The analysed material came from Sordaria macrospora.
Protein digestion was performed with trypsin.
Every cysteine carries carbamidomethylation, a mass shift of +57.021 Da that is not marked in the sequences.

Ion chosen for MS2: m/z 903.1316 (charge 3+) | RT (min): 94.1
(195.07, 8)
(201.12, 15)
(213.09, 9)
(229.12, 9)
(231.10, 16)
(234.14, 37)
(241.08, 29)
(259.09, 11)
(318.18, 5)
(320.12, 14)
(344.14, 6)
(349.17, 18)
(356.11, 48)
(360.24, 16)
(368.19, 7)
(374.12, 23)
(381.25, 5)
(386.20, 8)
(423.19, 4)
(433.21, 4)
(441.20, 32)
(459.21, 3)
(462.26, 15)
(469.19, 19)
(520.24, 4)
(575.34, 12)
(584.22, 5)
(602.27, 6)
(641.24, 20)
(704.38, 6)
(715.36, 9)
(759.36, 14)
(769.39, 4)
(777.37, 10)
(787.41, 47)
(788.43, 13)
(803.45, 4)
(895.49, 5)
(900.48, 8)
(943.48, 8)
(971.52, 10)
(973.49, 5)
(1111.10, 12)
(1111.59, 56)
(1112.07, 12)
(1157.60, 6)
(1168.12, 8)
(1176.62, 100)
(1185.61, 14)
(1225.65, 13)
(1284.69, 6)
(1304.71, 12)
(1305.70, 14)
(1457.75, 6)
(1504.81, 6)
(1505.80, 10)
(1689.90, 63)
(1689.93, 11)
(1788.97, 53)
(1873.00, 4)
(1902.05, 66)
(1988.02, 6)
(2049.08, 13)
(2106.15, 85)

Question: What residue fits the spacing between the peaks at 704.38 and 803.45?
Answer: The step is 99.07; valine (V) has residue mass 99.07 and matches it.

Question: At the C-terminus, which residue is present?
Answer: K (lysine).

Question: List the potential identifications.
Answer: EEDIDGFLVGGASLKPEFVEIIN[Deamidated]SK - 99%

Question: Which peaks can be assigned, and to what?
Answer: 201.12 -> int(SL), 229.12 -> int(DI), 231.10 -> a(2), 234.14 -> y(2), 241.08 -> b(2)-H2O, 259.09 -> b(2), 318.18 -> int(GFL), 320.12 -> int(DGF), 344.14 -> int(DID), 349.17 -> y(3), 356.11 -> b(3)-H2O, 374.12 -> b(3), 462.26 -> y(4), 469.19 -> b(4)-H2O, 575.34 -> y(5), 584.22 -> b(5)-H2O, 641.24 -> b(6)-H2O, 704.38 -> y(6), 715.36 -> int(PEFVEI), 788.43 -> y(14)²⁺, 803.45 -> y(7), 1176.62 -> y(10), 1304.71 -> y(11), 1305.70 -> y(11)+i, 1504.81 -> y(13), 1689.90 -> y(16), 1788.97 -> y(17), 1902.05 -> y(18), 2106.15 -> y(20)

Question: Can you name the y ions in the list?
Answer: y2, y3, y4, y5, y6, y7, y10, y11, y13, y14, y16, y17, y18 and y20.

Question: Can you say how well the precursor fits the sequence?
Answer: The m/z should be 903.1286 in theory, so the error is +3.3 ppm.

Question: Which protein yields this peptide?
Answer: Triosephosphate isomerase (SMACR_02004, A0A8S8ZJU5), residues 225 to 249.

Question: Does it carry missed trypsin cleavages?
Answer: None.